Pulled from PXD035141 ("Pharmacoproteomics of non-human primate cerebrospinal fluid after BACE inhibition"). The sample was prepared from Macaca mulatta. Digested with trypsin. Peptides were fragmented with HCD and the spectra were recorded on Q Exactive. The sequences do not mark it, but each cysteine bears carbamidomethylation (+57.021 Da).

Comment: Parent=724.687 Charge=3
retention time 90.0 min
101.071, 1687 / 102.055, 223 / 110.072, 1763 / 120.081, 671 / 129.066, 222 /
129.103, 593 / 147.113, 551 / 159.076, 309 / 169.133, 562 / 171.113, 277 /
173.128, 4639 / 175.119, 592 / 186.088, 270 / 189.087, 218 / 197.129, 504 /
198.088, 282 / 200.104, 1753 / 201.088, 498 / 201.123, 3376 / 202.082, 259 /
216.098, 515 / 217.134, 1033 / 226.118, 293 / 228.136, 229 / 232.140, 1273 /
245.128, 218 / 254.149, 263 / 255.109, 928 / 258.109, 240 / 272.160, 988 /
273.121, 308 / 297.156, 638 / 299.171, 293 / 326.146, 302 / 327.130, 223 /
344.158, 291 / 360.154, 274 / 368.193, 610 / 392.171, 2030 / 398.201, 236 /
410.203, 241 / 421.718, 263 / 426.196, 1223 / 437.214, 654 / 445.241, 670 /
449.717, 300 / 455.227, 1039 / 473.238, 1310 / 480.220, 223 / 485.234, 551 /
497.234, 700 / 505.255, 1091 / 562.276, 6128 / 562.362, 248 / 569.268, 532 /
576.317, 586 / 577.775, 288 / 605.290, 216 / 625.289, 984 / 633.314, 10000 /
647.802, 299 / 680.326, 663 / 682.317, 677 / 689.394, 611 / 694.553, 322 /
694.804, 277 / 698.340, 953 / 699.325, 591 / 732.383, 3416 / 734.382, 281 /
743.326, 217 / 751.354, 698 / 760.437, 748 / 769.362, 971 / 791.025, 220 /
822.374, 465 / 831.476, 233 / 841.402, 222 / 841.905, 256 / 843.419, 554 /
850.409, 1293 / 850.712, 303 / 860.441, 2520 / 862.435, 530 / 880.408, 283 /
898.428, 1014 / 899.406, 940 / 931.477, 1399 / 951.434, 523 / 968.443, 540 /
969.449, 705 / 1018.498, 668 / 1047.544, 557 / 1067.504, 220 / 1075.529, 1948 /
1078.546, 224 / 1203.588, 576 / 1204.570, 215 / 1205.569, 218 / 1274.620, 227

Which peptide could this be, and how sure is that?
* SLAGGSPGAAEAQGSAQVAGLCGR | 99%

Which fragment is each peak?
- y1, 175.119
- y2, 232.140
- y3, 392.171
- y4, 505.255
- y5, 562.276
- y6, 633.314
- y7, 732.383
- y8, 860.441
- y9, 931.477
- y11, 1075.529
- y12, 1203.588
- y13, 1274.620
- y18^2+, 850.409
- b2, 201.123
- b3, 272.160
- b6, 473.238
- b9, 698.340
- b11, 898.428
- y8-17, 843.419
- y18-18^2+, 841.402
- y18-17^2+, 841.905
- b3-18, 254.149
- b5-18, 368.193
- b6-18, 455.227
- b11-18, 880.408
- a2, 173.128
- a6, 445.241
- int(AG), 129.066
- int(SA), 159.076
- int(VA), 171.113
- int(QG), 186.088
- int(GSA-18), 198.088
- int(AQ), 200.104
- int(AE), 201.088
- int(GGS), 202.082
- int(GSA), 216.098
- int(PGA), 226.118
- int(QV), 228.136
- int(QGS-18), 255.109
- int(QGS), 273.121
- int(PGAA), 297.156
- int(AQV), 299.171
- int(AQGS), 344.158
- int(PGAAE), 426.196
- int(PGAAEA), 497.234
- imm(Q), 101.071
- imm(E), 102.055

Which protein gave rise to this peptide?
Amyloid beta precursor like protein 1 (APLP1, I2CTB2), residues 39 to 62.

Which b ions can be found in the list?
b2, b3, b6, b9 and b11.

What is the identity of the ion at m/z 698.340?
The peak at m/z 698.340 is the ion b9, which here means the first 9 residues (SLAGGSPGA), charge 1+.

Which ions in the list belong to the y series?
y1, y2, y3, y4, y5, y6, y7, y8, y9, y11, y12, y13 and y18.